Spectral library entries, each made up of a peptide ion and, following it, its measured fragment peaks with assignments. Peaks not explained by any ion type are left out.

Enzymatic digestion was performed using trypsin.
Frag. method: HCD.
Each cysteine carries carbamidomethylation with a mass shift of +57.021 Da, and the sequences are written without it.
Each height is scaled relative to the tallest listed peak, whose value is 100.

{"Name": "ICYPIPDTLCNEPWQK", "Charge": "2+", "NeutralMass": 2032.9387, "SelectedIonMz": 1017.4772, "masses": [183.149,211.144,233.128,246.127,258.144,261.123,274.122,275.171,296.106,314.134,324.101,374.207,412.198,421.154,437.185,506.243,517.210,534.237,558.303,619.327,647.321,669.334,685.313,687.344,694.318,799.386,801.388,880.918,961.418,1074.501,1175.549,1290.574,1369.616,1370.605,1387.627,1500.709,1580.742,1597.762,1760.823], "heights": [12.8,6.5,2.4,5.7,2.1,8.8,42.6,3.0,3.5,2.3,4.7,8.3,3.6,3.3,15.7,4.0,2.2,13.6,26.1,4.4,4.5,2.4,2.3,3.8,21.4,2.9,5.6,7.7,9.5,5.3,10.9,4.3,4.1,7.3,100.0,5.5,2.2,37.9,6.5], "annotation": ["internal PI-28","internal PI","internal YP-28","a2","y2-17","internal YP","b2","y2","internal CY-28","internal PDT","internal CY","internal YPI","internal PWQ","internal CYP","b3","a4","internal LCNE","b4","y4","a5","b5","y5-18","y11-18^2+","y5","y11^2+","y13^2+","y6","y14^2+","y7","y8","y9","y10","y11-18","y11-17","y11","y12","y13-17","y13","y14"]}
Match confidence: secure, 99%

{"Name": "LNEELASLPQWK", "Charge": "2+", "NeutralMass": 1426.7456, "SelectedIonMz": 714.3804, "masses": [129.102,130.086,147.113,157.133,185.128,200.139,211.107,226.118,228.134,244.092,259.092,333.192,340.150,354.165,357.176,372.176,373.135,412.198,469.192,486.219,558.302,671.387,758.418,829.455,942.538,1071.580,1200.631], "heights": [8.0,5.7,12.4,4.4,6.1,6.1,9.2,9.5,26.2,12.7,6.6,19.4,6.7,5.4,14.5,4.9,13.8,6.7,11.1,13.9,100.0,15.7,38.2,60.3,34.8,22.2,29.1], "annotation": ["y1-18","y1-17","y1","internal LA-28","internal LA","a2","b2-17","internal PQ","b2","internal NE","internal EE","y2","b3-17","internal EEL-18","b3","internal EEL","internal NEE","internal PQW","b4-17","b4","y4","y5","y6","y7","y8","y9","y10"]}
Match confidence: secure, 99%

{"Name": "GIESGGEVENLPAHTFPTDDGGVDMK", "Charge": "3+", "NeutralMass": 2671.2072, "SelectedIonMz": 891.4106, "masses": [171.113,187.071,199.071,217.082,244.093,278.153,300.155,331.125,343.161,387.187,393.180,407.204,517.727,554.271,606.291,612.262,710.313,721.318,785.353,794.359,836.345,850.900,851.402,907.922,937.393,963.437,1012.971,1021.977,1034.445,1086.502,1106.505,1115.008,1134.515,1143.519,1178.029,1181.513,1187.035,1242.551,1251.556,1282.560,1419.618,1490.656,1569.697,1587.706], "heights": [70.4,8.7,12.1,9.3,19.6,56.4,22.7,13.3,12.8,7.7,18.1,6.7,8.4,10.0,40.6,8.0,12.4,23.5,11.7,53.4,9.0,12.1,14.6,22.4,7.3,15.5,6.6,48.7,100.0,9.7,6.8,22.3,6.9,46.2,10.7,29.2,63.3,16.5,26.0,35.7,16.9,8.2,9.8,75.4], "annotation": ["b2","internal GE","internal ES-18","internal ES","internal EN","y2","b3","internal ESGG","internal VEN","b4","y3","internal PAHT","y10^2+","internal PAHTF","y6","b7-18","y13^2+","y7","y15-18^2+","y15^2+","y8","y16^2+","y16^2+ isotope","y17^2+","y9","y18-18^2+","y19-18^2+","y19^2+","y10","y20^2+","y21-17^2+","y21^2+","y22-18^2+","y22^2+","y23-18^2+","y11","y23^2+","y24-18^2+","y24^2+","y12","y13","y14","y15-18","y15"]}
Match confidence: secure, 99%

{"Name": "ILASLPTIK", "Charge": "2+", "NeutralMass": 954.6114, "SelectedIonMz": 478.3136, "masses": [129.102,130.086,147.113,157.133,173.128,181.097,185.128,199.108,199.180,201.123,227.175,254.150,260.197,272.160,294.181,298.212,312.192,367.234,440.287,458.297,571.381,658.413,711.439,729.450,842.533], "heights": [5.6,3.4,6.1,3.4,41.3,2.8,3.1,3.1,77.9,7.5,35.3,4.7,7.3,2.1,5.2,1.6,4.2,2.0,7.1,48.2,6.8,20.5,6.5,100.0,26.9], "annotation": ["y1-18","y1-17","y1","internal LA-28","internal SL-28","internal PT-18","internal LA","internal PT","a2","internal SL","b2","internal LAS-18","y2","internal LAS","internal LPT-18","b3","internal LPT","b4-18","y4-18","y4","y5","y6","y7-18","y7","y8"]}
Match confidence: secure, 99%